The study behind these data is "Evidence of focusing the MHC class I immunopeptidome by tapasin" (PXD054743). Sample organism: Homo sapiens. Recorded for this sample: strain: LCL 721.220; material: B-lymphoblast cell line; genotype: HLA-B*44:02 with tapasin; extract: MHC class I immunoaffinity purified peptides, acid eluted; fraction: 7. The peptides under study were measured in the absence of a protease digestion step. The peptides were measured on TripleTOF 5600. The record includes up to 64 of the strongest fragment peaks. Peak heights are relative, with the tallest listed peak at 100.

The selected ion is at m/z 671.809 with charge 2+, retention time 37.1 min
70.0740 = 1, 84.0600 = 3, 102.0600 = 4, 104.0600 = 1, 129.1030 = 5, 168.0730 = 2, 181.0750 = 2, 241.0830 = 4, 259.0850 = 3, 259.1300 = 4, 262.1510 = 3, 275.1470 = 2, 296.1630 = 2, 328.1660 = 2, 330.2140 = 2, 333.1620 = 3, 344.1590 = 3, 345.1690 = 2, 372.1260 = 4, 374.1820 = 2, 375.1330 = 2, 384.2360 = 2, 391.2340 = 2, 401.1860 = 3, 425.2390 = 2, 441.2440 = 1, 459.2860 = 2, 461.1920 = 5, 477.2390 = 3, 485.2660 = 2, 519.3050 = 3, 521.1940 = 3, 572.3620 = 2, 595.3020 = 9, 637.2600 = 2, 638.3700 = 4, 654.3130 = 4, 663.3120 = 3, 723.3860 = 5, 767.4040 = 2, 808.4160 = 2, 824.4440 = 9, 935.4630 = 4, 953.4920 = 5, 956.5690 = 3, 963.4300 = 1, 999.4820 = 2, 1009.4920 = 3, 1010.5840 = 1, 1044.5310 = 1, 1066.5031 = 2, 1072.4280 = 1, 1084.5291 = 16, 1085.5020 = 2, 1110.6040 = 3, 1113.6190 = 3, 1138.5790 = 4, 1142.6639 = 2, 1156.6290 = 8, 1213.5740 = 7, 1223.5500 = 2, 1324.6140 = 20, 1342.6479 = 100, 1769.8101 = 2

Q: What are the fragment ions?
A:
595.3020: y4
824.4440: y6
953.4920: y7
1084.5291: y8
1213.5740: y9
241.0830: b2-H2O
372.1260: b3-H2O
519.3050: internal KFSR

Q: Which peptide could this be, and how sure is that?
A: EEMETKFSRW (90%)

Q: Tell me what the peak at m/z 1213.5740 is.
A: mz=1213.5740; ion=y9; description=the last 9 residues (EMETKFSRW), charge 1+